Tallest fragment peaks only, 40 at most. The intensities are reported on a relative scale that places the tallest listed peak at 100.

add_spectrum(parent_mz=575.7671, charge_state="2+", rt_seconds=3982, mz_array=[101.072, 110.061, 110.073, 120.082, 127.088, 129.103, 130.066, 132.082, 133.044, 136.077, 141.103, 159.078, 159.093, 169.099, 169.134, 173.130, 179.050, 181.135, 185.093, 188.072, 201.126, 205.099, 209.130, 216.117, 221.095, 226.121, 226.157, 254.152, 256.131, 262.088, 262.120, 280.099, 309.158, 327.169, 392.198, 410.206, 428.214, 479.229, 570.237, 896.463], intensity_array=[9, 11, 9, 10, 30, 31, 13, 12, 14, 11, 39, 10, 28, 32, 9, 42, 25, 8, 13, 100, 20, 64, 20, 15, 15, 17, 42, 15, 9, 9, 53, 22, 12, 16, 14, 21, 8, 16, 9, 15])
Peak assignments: 205.099: y1 +W, 262.120: y2 +G, 169.099: b2 +[+26.0157]-AA, 226.121: b3 +G, 327.169: b4 +T, 428.214: b5 +T, 309.158: b4-18, 410.206: b5-18, 570.237: b6-18, 141.103: a2, 133.044: immonium C(cam), 159.093: immonium W
Sequence: [+26.0157]-AAGTTC[+57.0215]VTTGW
Assignment confidence: high, 90%
PTMs: an acetaldehyde adduct on the N-terminus and carbamidomethylation on C6 | Error: +6.2 ppm | Share of listed intensity explained: 36% | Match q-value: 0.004 | Precursor neutral mass: 1149.520 Da

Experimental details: Sample source (organism): Oryctolagus sp. 'Rabbit_OD'. Sample details: material: purified SUMO-remnant antibody; treatment: cross-linked with NQTGG peptide (DSS). Proteolytic enzyme: chymotrypsin.